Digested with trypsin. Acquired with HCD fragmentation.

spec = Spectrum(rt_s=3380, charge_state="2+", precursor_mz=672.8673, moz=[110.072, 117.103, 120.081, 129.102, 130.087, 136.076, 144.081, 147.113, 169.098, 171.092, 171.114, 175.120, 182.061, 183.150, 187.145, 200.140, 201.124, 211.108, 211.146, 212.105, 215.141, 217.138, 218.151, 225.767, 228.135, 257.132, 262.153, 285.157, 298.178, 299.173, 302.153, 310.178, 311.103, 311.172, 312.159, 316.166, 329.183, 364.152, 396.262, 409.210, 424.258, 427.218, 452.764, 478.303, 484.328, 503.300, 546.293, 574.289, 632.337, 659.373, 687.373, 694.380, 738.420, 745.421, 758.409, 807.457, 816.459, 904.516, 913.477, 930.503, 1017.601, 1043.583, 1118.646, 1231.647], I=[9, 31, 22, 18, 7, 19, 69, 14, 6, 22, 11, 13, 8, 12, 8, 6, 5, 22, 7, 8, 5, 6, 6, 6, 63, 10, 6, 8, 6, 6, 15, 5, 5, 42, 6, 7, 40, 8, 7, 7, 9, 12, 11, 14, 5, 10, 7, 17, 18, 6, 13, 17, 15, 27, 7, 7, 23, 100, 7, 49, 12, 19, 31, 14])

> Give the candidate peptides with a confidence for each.
IGMLNALEQLSR
Confidence: very high

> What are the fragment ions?
171.114 (b2); 175.120 (y1); 262.153 (y2); 299.173 (internal-LNA); 302.153 (b3); 311.172 (internal-QLS-H2O); 329.183 (internal-QLS); 503.300 (y4); 632.337 (y5); 745.421 (y6); 816.459 (y7); 913.477 (y8-NH3); 930.503 (y8); 1043.583 (y9); 1231.647 (y11)

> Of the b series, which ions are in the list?
b2 and b3.

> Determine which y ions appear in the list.
y1, y2, y4, y5, y6, y7, y8, y9 and y11.

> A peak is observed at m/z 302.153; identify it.
The ion b3 gives the peak at m/z 302.153; it corresponds to the first 3 residues (IGM), charge 1+.